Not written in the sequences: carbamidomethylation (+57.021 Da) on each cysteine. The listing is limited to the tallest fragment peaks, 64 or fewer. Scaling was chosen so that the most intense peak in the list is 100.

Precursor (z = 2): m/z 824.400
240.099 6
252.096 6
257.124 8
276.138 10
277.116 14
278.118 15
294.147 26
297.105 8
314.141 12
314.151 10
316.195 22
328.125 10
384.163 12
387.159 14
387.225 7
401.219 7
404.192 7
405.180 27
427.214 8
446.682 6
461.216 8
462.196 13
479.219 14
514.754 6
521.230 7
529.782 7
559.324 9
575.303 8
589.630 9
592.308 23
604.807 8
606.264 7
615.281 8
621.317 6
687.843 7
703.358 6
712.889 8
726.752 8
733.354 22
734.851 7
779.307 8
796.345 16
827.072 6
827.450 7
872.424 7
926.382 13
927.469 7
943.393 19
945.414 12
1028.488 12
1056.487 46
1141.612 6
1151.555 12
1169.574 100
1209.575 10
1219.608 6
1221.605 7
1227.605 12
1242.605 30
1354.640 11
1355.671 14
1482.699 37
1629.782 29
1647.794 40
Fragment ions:
m/z 1169.574: b10
m/z 1056.487: b9
m/z 1647.794: precursor
m/z 1482.699: b13
m/z 405.180: y3-NH3
m/z 294.147: y2
m/z 592.308: y5
m/z 733.354: b13-NH3++
m/z 943.393: b8
m/z 796.345: b7
m/z 479.219: y4
m/z 277.116: y2-NH3
m/z 462.196: y4-NH3
m/z 926.382: b8-NH3
m/z 1028.488: a9
m/z 1151.555: b10-H2O
m/z 1354.640: b12
m/z 1209.575: b11-NH3
m/z 461.216: y4-H2O
m/z 779.307: b7-NH3
m/z 257.124: int. QQ
m/z 604.807: b11-H2O++
m/z 404.192: y3-H2O
m/z 703.358: y11++
m/z 1219.608: y10
Assignment: ANGWETHFIIGQQF [0.99]
Chemical formula: C77H106N20O21 | Explained intensity: 57% | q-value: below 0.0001 | Order not shown by the fragments: A1-G3, E5-H7, G11-Q12

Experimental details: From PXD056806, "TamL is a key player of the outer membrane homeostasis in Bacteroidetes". The biological material was derived from Flavobacterium johnsoniae. Conditions of this sample: medium: CYE medium. Proteolysis: trypsin. The peptides were measured on timsTOF Pro.